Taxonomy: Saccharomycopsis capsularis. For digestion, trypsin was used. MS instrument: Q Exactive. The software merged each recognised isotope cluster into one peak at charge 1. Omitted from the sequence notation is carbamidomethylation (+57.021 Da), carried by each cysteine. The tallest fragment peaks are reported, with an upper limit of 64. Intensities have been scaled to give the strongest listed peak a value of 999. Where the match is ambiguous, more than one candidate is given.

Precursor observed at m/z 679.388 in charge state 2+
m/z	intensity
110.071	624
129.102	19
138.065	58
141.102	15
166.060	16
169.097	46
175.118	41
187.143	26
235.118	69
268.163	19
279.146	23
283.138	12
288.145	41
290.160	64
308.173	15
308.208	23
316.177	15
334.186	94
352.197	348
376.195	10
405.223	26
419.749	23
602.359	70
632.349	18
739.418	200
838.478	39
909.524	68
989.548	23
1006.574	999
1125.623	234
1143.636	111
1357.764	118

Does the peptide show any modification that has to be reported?
Modifications to report: none.

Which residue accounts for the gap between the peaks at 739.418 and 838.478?
The residue mass of valine (V) is 99.068, which matches the gap of 99.060.

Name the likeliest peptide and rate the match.
  TLHPAVHGGILSR: 0.99

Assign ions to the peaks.
1006.574: y10
110.071: Imm-H
352.197: b3
1125.623: y11-H2O
739.418: y7
1357.764: prec
1143.636: y11
334.186: b3-H2O
602.359: y6
235.118: int. HP
909.524: y9
169.097: int. PA
175.118: y1
838.478: y8
405.223: int. HPAV
187.143: a2
419.749: y8²⁺
989.548: y10-NH3
268.163: int. PAV
308.173: int. AVH
141.102: int. PA-CO

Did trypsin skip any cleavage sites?
No, none.

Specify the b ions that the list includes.
b3.